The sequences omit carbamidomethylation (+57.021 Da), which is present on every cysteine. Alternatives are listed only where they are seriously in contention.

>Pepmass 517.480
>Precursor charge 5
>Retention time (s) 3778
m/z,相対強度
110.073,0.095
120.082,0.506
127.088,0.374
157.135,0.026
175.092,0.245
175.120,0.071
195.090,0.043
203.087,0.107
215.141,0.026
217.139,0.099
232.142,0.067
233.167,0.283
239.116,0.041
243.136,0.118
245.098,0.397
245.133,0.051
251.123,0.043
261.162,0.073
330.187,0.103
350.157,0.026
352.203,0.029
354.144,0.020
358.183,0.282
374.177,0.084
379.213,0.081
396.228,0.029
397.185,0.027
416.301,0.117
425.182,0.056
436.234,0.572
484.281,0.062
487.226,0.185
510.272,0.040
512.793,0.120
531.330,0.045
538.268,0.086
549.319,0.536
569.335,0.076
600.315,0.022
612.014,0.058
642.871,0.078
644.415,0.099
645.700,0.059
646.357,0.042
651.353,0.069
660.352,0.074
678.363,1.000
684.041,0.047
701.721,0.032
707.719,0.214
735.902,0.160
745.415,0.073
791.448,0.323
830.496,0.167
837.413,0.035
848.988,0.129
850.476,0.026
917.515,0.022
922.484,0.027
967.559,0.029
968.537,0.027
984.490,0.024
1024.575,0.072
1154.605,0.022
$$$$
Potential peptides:
#1 AMFLADTHLLGEFLGHWLDKLR - 0.99
Modified residues: none; Molecular formula: C121H183N31O30S; Matched intensity: 34%; Backbone bonds with an ion: 17 of 21; Protein match: Metallophosphoesterase 1 (MPPE1, Q53F39); Residues: 72-93; Measured neutral mass: 2582.364 Da
Labelled peaks:
110.073: Imm-H
120.082: Imm-F
175.092: a2
175.120: y1
203.087: b2
350.157: b3
352.203: THL internal
354.144: DTH internal
416.301: y3
425.182: ADTH internal
484.281: y7^2
512.793: y8^2
531.330: y4
569.335: y9^2
612.014: y15^3
642.871: y10^2
644.415: y5
645.700: y16^3
684.041: y17^3
707.719: y18^3
735.902: y12^2
745.415: y19^3
830.496: y6
848.988: y14^2
917.515: y15^2
967.559: y7
1024.575: y8

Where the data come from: The sample derives from Homo sapiens. Protease for the digest: trypsin. The peptide ions were fragmented by HCD.